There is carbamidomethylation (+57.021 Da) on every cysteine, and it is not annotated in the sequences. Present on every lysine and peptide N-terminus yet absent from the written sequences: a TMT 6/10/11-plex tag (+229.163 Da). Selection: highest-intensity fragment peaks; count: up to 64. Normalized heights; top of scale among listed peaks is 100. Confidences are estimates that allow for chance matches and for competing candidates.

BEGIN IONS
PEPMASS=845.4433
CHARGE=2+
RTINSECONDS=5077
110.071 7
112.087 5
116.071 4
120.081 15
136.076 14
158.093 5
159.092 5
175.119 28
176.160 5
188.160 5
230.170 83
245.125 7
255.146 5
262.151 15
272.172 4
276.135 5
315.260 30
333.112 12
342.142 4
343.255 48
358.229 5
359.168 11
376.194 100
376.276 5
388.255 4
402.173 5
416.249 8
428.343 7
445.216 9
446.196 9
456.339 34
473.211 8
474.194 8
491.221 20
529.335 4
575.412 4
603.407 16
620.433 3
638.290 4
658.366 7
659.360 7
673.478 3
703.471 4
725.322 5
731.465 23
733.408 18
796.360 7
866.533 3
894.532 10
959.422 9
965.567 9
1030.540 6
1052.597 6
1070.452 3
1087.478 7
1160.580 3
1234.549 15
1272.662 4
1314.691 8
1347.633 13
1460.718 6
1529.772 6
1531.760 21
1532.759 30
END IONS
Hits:
  LIFQYASFN(deam)NSR (99%)
Molecular formula: C75[13C]4H117N18[15N]O22; Calculated monoisotopic mass: 1688.8725 Da; Precursor mass error: -0.3 ppm; Matched intensity: 73%; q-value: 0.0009; Precursor neutral mass: 1688.872 Da; Residues whose order the peaks leave open: none
Peak labels: y1 +R at 175.119, y2 +S at 262.151, y3 +N at 376.194, y4 +N(deam) at 491.221, y5 +F at 638.290, y6 +S at 725.322, y7 +A at 796.360, y8 +Y at 959.422, y9 +Q at 1087.478, y10 +F at 1234.549, y11 +I at 1347.633, b1 +L at 343.255, b2 +I at 456.339, b3 +F at 603.407, b4 +Q at 731.465, b5 +Y at 894.532, b6 +A at 965.567, b7 +S at 1052.597, b9 +FN(deam) at 1314.691, y1-NH3 at 158.093, y2-NH3 at 245.125, y3-NH3 at 359.168, y4-H2O at 473.211, y4-NH3 at 474.194, y9-NH3 at 1070.452, a1 at 315.260, a2 at 428.343, a3 at 575.412, a4 at 703.471, a5 at 866.533, int(FQ) at 276.135, immonium R-NH3 at 112.087, immonium F at 120.081, immonium Y at 136.076, whole tag at 230.170

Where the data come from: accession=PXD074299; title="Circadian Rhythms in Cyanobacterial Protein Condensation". Species of origin: Synechococcus elongatus PCC 7942 = FACHB-805. The sample: strain: PCC 7942; time: dawn; extract: soluble supernatant fraction. The peptides result from digestion with trypsin. Acquired on Orbitrap Fusion Lumos with HCD.